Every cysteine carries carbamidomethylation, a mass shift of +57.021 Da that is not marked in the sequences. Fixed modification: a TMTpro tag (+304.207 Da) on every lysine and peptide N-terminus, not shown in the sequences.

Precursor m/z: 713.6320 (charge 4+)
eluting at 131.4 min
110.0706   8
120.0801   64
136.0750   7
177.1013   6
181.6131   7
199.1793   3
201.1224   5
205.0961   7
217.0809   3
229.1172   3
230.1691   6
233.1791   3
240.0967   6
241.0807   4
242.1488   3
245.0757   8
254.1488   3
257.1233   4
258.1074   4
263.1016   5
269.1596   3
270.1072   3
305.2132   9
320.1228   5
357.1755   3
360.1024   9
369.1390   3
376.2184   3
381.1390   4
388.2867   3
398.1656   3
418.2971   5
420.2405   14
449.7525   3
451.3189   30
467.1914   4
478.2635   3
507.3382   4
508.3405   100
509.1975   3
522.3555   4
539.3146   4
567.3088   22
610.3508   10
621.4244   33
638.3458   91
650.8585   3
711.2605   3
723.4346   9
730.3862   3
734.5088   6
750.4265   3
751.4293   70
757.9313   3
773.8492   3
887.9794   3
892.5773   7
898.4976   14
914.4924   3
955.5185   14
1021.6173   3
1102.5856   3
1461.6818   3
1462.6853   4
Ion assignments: imm(F) at 120.08, int. FG-CO at 177.10, int. DL-CO at 201.12, int. FG at 205.10, int. DE-CO at 217.08, int. DL at 229.12, int. QE-H2O at 240.10, int. LQ at 242.15, int. DE at 245.08, int. QQ at 257.12, int. QE at 258.11, int. FD at 263.10, cleaved tag at 305.21, int. GFD at 320.12, int. DLQ at 357.18, int. DED at 360.10, b1 at 420.24, y1 at 451.32, int. FGFD at 467.19, y2 at 508.34, a2 at 539.31, b2 at 567.31, a3 at 610.35, y3 at 621.42, b3 at 638.35, a4 at 723.43, y4 at 734.51, b4 at 751.43, y6 at 892.58, b5 at 898.50, b6 at 955.52, y7 at 1021.62, b7 at 1102.59, b10 at 1461.68, b10 isotope at 1462.69
Candidate peptides:
* DFAIFGFDEDLQQEGTLLGK 99%
PTMs: only the fixed ones
Precursor error: +1.8 ppm
Bonds covered: 14 of 19
Source protein: SUN domain-containing protein 2 (SUN2, Q9UH99)
Location: 645-664

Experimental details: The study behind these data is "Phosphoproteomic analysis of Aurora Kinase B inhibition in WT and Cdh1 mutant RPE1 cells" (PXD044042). Sample species: Homo sapiens. Urea lysis, reduction/alkylation, LysC/trypsin digestion, TMT16 labelling, pooling, Fe-NTA phosphopeptide enrichment, StageTip desalting; hrMS2 on Orbitrap Eclipse (flow-through fractionated by basic reverse phase for RTS-SPS-MS3). Recorded for this sample: strain: RPE1; material: cells; tmt mix: wild type and Cdh1 mutant, barasertib and untreated. The sample was digested using trypsin. How were the spectra acquired? On Orbitrap Eclipse, using HCD.